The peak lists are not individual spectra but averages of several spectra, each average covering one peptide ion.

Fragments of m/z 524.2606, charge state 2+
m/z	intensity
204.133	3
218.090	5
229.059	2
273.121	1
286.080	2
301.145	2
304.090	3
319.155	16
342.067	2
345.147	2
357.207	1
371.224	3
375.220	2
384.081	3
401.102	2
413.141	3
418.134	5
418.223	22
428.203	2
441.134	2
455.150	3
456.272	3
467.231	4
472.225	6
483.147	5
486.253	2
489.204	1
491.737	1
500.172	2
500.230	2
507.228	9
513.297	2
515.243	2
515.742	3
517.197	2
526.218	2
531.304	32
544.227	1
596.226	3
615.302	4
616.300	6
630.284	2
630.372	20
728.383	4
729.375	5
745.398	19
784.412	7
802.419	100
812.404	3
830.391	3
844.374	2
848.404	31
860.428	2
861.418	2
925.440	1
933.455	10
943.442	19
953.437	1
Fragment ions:
204.13	y2
218.09	a2
229.06	b2-NH3
286.08	b3-NH3
301.15	y3-H2O
304.09	internal MGD
319.16	y3
401.10	b4-NH3
418.13	b4
418.22	y4
467.23	y9(2+)
489.20	a5
500.17	b5-NH3
513.30	y5-H2O
515.24	precursor-H2O(2+)
515.74	precursor-NH3(2+)
517.20	b5
531.30	y5
630.28	b6
630.37	y6
745.40	y7
784.41	y8-H2O
802.42	y8
844.37	b8
933.46	y9
Plausible peptides: {"NMGDVLVDGK": "99%"}
PTMs: none | Calculated mass: 1046.5066 Da | Residues the ladder does not order: G9-K10

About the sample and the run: The specimen is from Zea mays. The spectra were recorded with CID fragmentation.